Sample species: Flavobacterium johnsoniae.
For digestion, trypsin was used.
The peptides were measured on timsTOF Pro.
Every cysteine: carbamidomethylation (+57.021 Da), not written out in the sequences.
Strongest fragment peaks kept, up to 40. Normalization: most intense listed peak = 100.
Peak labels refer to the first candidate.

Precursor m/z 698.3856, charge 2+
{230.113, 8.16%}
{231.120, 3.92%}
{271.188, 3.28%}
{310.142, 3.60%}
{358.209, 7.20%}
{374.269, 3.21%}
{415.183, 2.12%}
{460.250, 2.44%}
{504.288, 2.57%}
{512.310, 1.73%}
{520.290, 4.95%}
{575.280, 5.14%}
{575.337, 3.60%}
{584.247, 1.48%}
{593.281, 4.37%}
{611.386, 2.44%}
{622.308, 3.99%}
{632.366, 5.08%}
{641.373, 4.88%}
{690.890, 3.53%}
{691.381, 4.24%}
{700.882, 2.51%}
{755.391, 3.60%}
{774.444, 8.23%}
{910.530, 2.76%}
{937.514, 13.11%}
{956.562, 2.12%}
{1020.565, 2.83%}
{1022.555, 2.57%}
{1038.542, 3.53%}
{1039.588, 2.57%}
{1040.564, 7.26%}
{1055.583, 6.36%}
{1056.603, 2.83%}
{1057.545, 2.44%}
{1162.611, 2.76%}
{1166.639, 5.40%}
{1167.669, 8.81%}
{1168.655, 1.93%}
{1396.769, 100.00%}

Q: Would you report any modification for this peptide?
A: No reportable modification.

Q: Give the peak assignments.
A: y2 230.113; y3 358.209; y5 622.308; b4 512.310; b5 611.386; b6 774.444; b7 937.514; b8 1038.542; b9 1166.639; b10++ 632.366; b7-H2O++ 460.250; b8-H2O 1020.565

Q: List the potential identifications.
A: LRLEVYYTKPN
Confidence: 99%
Runners-up: none found